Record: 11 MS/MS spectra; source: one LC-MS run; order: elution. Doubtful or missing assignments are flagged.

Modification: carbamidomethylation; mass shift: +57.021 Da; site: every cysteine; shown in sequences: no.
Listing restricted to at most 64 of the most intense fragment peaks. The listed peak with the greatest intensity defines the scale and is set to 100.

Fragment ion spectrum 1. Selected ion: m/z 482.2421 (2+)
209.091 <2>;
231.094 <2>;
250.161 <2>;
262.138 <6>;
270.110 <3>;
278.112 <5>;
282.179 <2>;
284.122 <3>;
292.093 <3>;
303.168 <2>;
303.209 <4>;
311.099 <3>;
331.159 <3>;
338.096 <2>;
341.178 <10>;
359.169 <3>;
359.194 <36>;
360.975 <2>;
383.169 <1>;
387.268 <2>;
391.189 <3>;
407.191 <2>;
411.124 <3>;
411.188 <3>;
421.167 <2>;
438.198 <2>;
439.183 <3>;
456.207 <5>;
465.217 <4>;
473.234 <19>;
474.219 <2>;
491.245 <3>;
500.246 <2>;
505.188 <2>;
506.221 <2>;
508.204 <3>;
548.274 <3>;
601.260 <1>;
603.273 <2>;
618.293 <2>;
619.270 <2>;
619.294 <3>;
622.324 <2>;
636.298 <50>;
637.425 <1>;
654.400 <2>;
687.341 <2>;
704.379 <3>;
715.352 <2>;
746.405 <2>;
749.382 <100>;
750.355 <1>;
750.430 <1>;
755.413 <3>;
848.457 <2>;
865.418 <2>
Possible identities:
* DVLYNPDK (very high, 99%)
Monoisotopic mass: 962.4709 Da; Intensity explained: 70%; Backbone bonds with an ion: 6 of 7; Cleavage: one end was not made by the enzyme
Peak annotations: 262.138: y2, 278.112: internal YN, 341.178: y3-H2O, 359.194: y3, 456.207: y4-NH3, 473.234: y4, 491.245: b4, 618.293: y5-H2O, 619.270: y5-NH3, 636.298: y5, 749.382: y6, 848.457: y7

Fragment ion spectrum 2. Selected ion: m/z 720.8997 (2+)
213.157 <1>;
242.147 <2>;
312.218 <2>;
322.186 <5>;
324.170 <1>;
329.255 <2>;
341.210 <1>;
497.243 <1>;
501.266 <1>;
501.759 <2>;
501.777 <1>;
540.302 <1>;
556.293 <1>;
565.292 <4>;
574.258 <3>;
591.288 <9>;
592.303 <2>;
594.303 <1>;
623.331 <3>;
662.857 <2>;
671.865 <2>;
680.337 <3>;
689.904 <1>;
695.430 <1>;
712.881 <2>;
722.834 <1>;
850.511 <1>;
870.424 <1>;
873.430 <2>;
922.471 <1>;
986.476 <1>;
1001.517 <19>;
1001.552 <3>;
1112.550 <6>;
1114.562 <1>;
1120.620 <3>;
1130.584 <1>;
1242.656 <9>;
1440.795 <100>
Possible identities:
* VVIQPNAKPGDFR (high, 90%)
Monoisotopic mass: 1439.7885 Da; Intensity explained: 78%; Backbone bonds with an ion: 5 of 12; Cleavage: one end was not made by the enzyme
Peak annotations: 322.186: y2, 501.266: y9++, 556.293: y10-H2O++, 565.292: y10++, 574.258: y5-NH3, 591.288: y5, 662.857: y12-NH3++, 850.511: b8, 1001.517: y9, 1112.550: y10-NH3, 1242.656: y11, 1440.795: prec

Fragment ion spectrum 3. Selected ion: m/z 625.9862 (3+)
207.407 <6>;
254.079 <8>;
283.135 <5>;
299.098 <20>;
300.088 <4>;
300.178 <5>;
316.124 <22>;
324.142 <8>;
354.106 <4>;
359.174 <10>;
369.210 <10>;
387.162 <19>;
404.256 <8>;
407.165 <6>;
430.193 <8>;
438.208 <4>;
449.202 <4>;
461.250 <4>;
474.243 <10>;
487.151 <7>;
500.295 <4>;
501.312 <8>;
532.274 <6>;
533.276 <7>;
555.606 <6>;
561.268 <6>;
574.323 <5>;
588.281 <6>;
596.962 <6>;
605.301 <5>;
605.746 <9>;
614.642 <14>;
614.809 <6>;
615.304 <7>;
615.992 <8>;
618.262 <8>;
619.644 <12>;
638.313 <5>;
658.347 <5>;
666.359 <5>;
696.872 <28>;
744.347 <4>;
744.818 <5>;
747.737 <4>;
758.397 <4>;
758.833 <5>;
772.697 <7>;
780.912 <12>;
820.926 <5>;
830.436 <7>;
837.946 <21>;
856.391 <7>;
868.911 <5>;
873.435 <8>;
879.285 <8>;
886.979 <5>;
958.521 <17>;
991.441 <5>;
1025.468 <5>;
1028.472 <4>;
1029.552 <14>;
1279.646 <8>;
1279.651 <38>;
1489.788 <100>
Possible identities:
* SNNAPISYATVSLKEN[Ammonia-loss]GK (moderate, 70%)
Peak annotations: 299.098: b3-NH3, 316.124: b3, 369.210: internal APIS, 387.162: b4, 430.193: y4, 532.274: internal PISYA, 696.872: y13++, 758.397: y7, 780.912: y15++, 837.946: y16++, 958.521: y9, 1029.552: y10, 1279.651: y12, 1489.788: y14

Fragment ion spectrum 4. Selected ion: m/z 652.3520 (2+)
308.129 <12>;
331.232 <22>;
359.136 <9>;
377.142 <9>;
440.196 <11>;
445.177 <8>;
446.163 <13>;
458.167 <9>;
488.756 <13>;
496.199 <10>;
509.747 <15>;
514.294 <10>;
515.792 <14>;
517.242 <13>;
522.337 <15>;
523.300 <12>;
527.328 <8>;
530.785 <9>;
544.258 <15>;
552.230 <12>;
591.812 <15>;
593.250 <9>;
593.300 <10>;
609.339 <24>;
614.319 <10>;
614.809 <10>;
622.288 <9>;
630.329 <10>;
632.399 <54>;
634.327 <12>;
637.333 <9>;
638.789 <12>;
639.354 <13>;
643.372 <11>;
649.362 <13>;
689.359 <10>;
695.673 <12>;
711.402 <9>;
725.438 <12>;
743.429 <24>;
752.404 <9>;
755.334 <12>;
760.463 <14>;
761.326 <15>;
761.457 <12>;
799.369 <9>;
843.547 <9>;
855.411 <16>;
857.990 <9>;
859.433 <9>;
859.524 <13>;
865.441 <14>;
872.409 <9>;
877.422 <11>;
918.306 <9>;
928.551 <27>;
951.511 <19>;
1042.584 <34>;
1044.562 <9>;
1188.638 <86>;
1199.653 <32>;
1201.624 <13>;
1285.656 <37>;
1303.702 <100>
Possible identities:
* NFNS[Dehydrated]VQSITLAK (high, 90%)
Monoisotopic mass: 1302.6932 Da; Intensity explained: 32%; Backbone bonds with an ion: 6 of 11
Peak annotations: 331.232: y3, 359.136: b3-NH3, 445.177: b4, 544.258: b5, 632.399: y6, 743.429: y7-NH3, 760.463: y7, 855.411: b8-NH3, 859.524: y8, 928.551: y9, 1042.584: y10, 1303.702: prec

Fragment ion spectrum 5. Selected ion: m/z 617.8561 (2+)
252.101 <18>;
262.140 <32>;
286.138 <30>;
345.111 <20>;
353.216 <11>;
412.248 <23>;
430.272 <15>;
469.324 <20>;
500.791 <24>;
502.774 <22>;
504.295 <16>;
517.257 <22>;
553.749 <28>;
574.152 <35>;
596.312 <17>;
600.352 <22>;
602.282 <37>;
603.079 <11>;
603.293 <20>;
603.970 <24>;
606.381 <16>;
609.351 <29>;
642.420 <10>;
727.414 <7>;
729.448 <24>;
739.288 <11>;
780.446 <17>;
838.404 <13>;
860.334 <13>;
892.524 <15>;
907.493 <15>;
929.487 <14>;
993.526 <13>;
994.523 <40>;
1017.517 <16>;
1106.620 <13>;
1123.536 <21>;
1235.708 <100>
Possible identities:
* KLSTVISMIDK (very high, 99%)
Monoisotopic mass: 1233.7003 Da; Intensity explained: 19%; Backbone bonds with an ion: 6 of 10; Cleavage: one end was not made by the enzyme
Peak annotations: 262.140: y2, 412.248: b4-H2O, 430.272: b4, 609.351: prec-NH3++, 642.420: b6, 729.448: b7, 993.526: y9, 1106.620: y10

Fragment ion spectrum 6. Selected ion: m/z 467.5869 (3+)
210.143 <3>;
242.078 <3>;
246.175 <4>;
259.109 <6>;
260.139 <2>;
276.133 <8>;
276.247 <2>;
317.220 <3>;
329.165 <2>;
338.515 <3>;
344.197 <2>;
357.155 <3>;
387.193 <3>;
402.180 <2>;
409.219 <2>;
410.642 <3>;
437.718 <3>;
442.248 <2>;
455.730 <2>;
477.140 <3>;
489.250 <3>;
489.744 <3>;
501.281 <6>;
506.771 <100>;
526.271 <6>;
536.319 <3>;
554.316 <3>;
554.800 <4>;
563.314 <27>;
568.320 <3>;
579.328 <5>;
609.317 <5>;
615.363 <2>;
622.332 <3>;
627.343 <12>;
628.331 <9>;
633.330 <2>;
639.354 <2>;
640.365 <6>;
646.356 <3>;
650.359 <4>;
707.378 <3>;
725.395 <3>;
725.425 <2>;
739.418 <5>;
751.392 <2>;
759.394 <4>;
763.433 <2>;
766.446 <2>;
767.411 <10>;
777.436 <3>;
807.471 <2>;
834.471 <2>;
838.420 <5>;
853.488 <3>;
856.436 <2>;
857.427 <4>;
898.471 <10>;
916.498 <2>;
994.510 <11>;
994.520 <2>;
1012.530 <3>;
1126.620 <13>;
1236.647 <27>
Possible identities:
* FQIPMQIRPDR (high, 90%)
Monoisotopic mass: 1399.7394 Da; Intensity explained: 58%; Backbone bonds with an ion: 4 of 10; Cleavage: one end was not made by the enzyme
Peak annotations: 259.109: b2-NH3, 276.133: b2, 357.155: internal PMQ, 387.193: y3, 506.771: y8++, 526.271: y4-NH3, 554.316: y9-H2O++, 554.800: y9-NH3++, 563.314: y9++, 627.343: y10++, 639.354: y5-NH3, 767.411: y6-NH3, 898.471: y7-NH3, 994.520: y8-H2O, 1012.530: y8, 1236.647: y10-NH3

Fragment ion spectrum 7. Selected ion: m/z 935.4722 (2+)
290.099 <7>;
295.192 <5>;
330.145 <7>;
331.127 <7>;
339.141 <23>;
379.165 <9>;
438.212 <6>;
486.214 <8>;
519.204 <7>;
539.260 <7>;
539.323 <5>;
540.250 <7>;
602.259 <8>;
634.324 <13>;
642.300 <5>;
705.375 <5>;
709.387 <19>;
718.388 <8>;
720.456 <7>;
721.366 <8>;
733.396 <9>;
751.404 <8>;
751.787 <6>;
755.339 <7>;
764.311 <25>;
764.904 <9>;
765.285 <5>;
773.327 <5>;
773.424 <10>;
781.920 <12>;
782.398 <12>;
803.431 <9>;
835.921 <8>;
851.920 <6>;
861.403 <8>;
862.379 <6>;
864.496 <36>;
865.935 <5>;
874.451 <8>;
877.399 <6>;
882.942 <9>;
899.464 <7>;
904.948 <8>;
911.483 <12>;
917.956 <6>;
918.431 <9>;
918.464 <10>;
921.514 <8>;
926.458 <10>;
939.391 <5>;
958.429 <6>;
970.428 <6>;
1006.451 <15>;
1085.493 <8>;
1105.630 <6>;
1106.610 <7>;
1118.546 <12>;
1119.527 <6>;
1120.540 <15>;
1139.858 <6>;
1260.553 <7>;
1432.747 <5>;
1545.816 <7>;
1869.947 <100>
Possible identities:
* SNHVTIVLGAINN[Deamidated]TQSNS (very low, 30%)
* SNHVTIVLGAIN[Deamidated]NTQSNS (very low, 30%)
* SNHVTIVLGAINNTQSN[Deamidated]S (very low, 10%)
* SNHVTIVLGAINNTQ[Deamidated]SNS (very low, 5%)
Peak annotations under the best match: 290.099: y3-NH3, 331.127: internal NN[Deamidated]T, 339.141: b3, 438.212: b4, 519.204: y5-NH3, 539.260: b5, 634.324: b6-H2O, 709.387: b14-H2O++, 718.388: b14++, 733.396: b7-H2O, 751.404: b7, 782.398: b15++, 864.496: b8, 874.451: b17-NH3++, 882.942: b17++, 921.514: b9, 926.458: prec-H2O++, 1006.451: y10, 1105.630: b11, 1119.527: y11, 1432.747: y14, 1545.816: b15-H2O

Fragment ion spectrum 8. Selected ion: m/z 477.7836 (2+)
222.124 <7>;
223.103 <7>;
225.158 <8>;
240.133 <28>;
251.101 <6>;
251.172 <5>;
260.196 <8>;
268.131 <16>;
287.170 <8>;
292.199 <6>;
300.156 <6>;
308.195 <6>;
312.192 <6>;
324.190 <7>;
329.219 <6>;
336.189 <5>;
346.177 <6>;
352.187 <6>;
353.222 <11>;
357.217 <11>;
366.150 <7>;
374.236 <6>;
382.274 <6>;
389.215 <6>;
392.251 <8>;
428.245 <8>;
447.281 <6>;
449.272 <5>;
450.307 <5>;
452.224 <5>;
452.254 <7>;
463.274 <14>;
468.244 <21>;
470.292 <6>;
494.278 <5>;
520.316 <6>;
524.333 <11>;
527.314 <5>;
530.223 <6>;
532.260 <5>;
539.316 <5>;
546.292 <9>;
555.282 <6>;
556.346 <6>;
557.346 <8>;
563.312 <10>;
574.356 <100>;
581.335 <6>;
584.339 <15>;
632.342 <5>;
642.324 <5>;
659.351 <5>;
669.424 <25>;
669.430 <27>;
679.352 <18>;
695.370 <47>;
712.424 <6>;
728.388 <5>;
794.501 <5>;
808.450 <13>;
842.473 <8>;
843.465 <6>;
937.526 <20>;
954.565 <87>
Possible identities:
* GD[Dehydrated]IISLNLK (moderate, 75%)
* GDIIS[Dehydrated]LNLK (very low, 5%)
Peak annotations under the best match: 240.133: a3, 260.196: y2, 268.131: b3, 324.190: internal D[Dehydrated]II, 357.217: y3-NH3, 374.236: y3, 392.251: y7-NH3++, 449.272: y8++, 468.244: b5, 470.292: y4-NH3, 556.346: y5-H2O, 563.312: b6-H2O, 574.356: y5, 581.335: b6, 669.430: y6-H2O, 695.370: b7, 808.450: b8, 954.565: prec

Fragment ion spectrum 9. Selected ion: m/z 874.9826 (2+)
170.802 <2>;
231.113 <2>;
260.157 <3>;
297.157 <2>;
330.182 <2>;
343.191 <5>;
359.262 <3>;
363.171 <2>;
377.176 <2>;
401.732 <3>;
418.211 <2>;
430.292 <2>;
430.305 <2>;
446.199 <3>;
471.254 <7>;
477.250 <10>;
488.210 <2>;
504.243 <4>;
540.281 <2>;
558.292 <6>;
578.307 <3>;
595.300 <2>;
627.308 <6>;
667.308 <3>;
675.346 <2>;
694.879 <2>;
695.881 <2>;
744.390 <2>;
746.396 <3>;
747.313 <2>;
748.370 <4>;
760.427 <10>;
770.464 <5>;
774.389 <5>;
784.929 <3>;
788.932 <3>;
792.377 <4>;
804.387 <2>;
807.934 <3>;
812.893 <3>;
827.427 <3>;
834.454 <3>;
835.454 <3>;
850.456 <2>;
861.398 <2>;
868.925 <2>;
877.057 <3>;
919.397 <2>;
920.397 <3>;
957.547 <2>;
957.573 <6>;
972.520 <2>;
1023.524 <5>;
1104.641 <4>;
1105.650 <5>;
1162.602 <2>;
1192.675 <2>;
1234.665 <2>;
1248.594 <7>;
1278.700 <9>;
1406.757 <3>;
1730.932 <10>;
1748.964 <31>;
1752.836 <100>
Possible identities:
* TQLQSSFSVNNIALVK (very high, 99%)
Monoisotopic mass: 1747.9468 Da; Intensity explained: 23%; Backbone bonds with an ion: 8 of 15; Cleavage: one end was not made by the enzyme
Peak annotations: 343.191: b3, 359.262: y3, 430.305: y4, 471.254: b4, 540.281: b5-H2O, 558.292: b5, 627.308: b6-H2O, 694.879: y13-H2O++, 760.427: y14++, 774.389: b7-H2O, 792.377: b7, 861.398: b8-H2O, 957.573: y9, 1104.641: y10, 1105.650: y10 M+1, 1278.700: y12, 1406.757: y13

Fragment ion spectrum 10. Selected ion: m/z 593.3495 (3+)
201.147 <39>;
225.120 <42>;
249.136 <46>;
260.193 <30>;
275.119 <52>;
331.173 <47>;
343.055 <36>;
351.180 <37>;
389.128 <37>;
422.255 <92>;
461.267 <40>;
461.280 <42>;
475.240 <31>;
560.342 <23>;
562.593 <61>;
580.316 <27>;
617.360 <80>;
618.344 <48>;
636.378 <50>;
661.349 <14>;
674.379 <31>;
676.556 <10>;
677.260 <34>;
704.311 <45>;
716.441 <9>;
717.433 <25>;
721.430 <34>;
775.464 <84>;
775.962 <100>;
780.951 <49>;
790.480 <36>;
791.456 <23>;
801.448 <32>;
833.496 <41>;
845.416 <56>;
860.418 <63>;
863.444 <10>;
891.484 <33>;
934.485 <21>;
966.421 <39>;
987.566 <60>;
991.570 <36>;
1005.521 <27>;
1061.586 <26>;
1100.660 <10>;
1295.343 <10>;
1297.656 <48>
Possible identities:
* NLVGGHVISALVGVTVNK selected as M+1 (moderate, 80%)
Peak annotations: 461.267: y4, 560.342: y5, 617.360: y6, 716.441: y7, 775.464: y16++, 775.962: y16++ M+1, 987.566: y10, 1100.660: y11

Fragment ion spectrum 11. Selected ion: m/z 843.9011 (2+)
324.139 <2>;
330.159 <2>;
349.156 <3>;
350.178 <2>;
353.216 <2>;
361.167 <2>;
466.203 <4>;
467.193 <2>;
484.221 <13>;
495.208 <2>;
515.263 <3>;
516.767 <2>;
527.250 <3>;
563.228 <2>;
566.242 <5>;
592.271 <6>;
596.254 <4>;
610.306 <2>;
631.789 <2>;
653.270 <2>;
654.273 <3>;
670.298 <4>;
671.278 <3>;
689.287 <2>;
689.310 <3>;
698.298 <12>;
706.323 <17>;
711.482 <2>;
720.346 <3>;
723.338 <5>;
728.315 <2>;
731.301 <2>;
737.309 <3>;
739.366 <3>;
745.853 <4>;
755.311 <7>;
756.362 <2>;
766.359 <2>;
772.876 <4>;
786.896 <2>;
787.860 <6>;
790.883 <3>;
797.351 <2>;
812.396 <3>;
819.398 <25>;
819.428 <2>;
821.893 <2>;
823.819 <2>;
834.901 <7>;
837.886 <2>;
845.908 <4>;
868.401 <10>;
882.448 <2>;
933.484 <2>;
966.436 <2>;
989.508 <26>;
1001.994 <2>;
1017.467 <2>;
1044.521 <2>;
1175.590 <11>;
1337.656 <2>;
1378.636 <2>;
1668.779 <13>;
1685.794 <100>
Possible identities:
* SGFGYWGILNN[Ammonia-loss]NAYK (very low, 35%)
* SGFGYWGILNNN[Ammonia-loss]AYK (very low, 35%)
* SGFGYWGILN[Ammonia-loss]NNAYK (very low, 5%)
Peak annotations under the best match: 349.156: b4, 592.271: y5, 670.298: a6, 689.287: y6-NH3, 698.298: b6, 706.323: y6, 737.309: b7-H2O, 755.311: b7, 819.398: y7, 834.901: prec-H2O++, 868.401: b8, 989.508: y9, 1175.590: y10, 1378.636: y12-NH3

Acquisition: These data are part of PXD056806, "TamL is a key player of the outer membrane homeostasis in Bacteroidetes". The origin of the sample is Flavobacterium johnsoniae. The study asks what the TamA-like lipoprotein TamL does in the Bacteroidota Flavobacterium johnsoniae, using an IPTG-controlled TamL depletion strain. Cells were grown with IPTG (TamL expressed) or without it (TamL depleted), and outer membrane fractions and outer membrane vesicles were compared by label-free proteomics, with lipidomics and pull-downs as further analyses. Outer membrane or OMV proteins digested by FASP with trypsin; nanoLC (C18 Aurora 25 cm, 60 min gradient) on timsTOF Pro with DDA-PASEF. Sample conditions: medium: CYE medium. Digested with trypsin. What were the spectra measured on? timsTOF Pro.